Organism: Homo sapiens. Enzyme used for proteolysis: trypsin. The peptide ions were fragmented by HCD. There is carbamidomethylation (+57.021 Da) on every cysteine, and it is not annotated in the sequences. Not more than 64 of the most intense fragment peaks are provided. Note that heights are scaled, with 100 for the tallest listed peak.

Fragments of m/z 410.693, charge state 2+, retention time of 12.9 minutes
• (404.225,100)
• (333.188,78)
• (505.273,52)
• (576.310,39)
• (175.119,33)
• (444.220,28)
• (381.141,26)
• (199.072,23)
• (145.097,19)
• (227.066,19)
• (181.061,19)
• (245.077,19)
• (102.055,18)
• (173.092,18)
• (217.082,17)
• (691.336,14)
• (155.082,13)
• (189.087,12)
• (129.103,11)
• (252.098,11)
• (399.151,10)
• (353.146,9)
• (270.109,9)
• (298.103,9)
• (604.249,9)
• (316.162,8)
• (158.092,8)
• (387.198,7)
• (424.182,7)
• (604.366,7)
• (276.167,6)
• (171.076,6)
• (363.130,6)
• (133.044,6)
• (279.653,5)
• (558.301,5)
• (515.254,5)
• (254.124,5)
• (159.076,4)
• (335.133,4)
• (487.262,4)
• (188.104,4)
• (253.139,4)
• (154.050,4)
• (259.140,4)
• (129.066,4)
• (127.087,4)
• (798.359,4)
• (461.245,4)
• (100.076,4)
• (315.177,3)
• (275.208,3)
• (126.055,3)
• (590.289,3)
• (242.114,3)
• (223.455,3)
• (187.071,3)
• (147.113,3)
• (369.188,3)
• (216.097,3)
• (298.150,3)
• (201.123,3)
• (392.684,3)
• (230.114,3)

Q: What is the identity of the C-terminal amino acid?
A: Arginine (R).

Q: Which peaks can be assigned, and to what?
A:
- a1, 102.06
- internal AG, 129.07
- internal AT-28, 145.10
- internal AT-18, 155.08
- y1-17, 158.09
- internal GT, 159.08
- internal AT, 173.09
- y1, 175.12
- internal DA, 187.07
- a2, 217.08
- b2-18, 227.07
- internal TAG, 230.11
- b2, 245.08
- y5^2, 253.14
- y2-17, 259.14
- y2, 276.17
- y6-18^2, 279.65
- b3-18, 298.10
- y3-18, 315.18
- y3-17, 316.16
- y3, 333.19
- y4-17, 387.20
- b4-18, 399.15
- y4, 404.23
- y5-18, 487.26
- y5, 505.27
- y6-18, 558.30
- y6, 576.31
- y7, 691.34

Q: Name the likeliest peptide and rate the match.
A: EDATAGTR (99%)